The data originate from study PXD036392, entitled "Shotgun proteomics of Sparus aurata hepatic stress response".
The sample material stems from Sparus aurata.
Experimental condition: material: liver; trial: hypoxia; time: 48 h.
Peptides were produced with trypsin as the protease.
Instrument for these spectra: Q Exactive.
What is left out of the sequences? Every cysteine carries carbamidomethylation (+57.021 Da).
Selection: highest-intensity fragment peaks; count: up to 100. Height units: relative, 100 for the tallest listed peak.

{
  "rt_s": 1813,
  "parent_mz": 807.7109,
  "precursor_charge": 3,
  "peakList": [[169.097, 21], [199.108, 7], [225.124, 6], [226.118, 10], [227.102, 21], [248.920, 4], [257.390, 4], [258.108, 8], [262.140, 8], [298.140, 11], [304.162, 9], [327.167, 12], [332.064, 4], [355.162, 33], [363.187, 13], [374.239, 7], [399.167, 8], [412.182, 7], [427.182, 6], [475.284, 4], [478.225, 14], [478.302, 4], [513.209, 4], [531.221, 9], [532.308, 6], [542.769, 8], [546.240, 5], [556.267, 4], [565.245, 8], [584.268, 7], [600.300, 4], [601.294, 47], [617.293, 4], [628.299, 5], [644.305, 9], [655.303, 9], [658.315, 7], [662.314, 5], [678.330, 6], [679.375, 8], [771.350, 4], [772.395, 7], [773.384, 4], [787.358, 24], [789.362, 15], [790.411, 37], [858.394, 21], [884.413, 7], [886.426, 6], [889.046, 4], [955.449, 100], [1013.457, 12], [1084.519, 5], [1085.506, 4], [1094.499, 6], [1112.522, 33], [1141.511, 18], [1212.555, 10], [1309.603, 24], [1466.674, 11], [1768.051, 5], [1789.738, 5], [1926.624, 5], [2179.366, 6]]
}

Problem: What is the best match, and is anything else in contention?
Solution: PEANTAGKDEVPAGEPAGEPAEER
Reliability: 0.99

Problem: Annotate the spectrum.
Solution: 169.10 (int(PA)), 199.11 (a2), 226.12 (int(PAG)), 227.10 (b2), 258.11 (int(AGE)), 298.14 (b3), 304.16 (y2), 355.16 (int(PAGE)), 412.18 (b4), 427.18 (int(EPAE)), 478.23 (y9++), 584.27 (b6), 601.29 (y5), 655.30 (y13++), 787.36 (y7), 858.39 (y8), 884.41 (b9), 955.45 (y9), 1013.46 (b10), 1112.52 (b11), 1141.51 (y11), 1212.56 (y12), 1309.60 (y13), 1466.67 (b15)

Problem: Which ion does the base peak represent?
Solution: The peak at m/z 955.449 belongs to y9, i.e. the last 9 residues (PAGEPAEER), charge 1+.

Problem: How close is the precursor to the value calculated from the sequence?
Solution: A theoretical m/z of 807.7103 puts the error at +0.7 ppm.

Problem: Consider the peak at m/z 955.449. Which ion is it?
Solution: m/z 955.449 = y9; the last 9 residues (PAGEPAEER), charge 1+.